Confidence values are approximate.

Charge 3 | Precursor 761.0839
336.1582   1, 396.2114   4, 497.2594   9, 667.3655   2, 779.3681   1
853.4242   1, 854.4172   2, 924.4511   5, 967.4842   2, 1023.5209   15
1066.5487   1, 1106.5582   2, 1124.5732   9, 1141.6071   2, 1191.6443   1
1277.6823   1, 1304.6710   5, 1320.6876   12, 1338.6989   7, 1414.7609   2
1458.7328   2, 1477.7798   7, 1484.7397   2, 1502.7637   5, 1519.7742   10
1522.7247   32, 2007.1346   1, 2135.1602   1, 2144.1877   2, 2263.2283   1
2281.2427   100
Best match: HHVLKNDVLAHQATVATVNK(hib)
Conf.: speculative
Neutral mass: 2280.230 Da
Identified fragments:
| m/z | ion |
|---|---|
| 2007.1346 | y18+ |
| 2144.1877 | y19+ |
| 2281.2427 | precursor+ |

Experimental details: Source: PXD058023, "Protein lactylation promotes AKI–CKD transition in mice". The analysed material came from Mus musculus. Sample details: material: kidney. The digest was prepared with trypsin. Instrument of acquisition: timsTOF Pro. Fragment peaks have been charge-reduced to 1+ wherever their charge could be determined.